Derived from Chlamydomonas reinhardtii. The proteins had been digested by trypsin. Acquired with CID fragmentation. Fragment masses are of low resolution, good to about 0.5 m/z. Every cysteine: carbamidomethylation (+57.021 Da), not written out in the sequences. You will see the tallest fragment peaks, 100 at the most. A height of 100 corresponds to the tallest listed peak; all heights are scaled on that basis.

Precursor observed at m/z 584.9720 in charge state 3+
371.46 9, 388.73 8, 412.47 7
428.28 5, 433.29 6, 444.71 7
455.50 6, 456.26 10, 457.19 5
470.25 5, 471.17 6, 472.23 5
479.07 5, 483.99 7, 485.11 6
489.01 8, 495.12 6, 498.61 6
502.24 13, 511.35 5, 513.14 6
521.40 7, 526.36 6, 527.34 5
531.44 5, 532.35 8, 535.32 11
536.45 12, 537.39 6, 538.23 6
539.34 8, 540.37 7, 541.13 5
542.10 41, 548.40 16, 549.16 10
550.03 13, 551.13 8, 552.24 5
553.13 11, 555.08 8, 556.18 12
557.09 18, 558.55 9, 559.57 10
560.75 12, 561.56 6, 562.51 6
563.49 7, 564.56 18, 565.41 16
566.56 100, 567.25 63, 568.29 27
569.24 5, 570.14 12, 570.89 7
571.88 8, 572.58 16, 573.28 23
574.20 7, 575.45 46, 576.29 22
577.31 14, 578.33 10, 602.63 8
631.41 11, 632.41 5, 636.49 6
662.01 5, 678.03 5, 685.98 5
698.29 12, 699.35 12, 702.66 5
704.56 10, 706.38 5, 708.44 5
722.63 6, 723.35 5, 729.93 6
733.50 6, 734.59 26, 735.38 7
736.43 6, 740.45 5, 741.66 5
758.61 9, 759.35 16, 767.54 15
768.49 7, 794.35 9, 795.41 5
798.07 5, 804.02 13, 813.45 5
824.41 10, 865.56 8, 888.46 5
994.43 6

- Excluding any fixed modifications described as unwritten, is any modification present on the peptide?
  No modification to report.

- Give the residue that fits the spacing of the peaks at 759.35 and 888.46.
  Here the gap is 129.11, a match for glutamate (E) with its residue mass of 129.04.

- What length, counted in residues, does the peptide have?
  It has 16 residues.

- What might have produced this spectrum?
  ERPVGPSAAEQEAQRK (almost certain)

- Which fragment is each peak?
  502.24 [y4], 539.34 [b5], 542.10 [y15³⁺], 559.57 [y10²⁺], 631.41 [y5], 632.41 [y5 M+1], 723.35 [b7], 734.59 [y14²⁺], 759.35 [y6], 794.35 [b8], 795.41 [b8 M+1], 865.56 [b9], 888.46 [y7], 994.43 [b10]

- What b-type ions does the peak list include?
  b5, b7, b8, b9 and b10.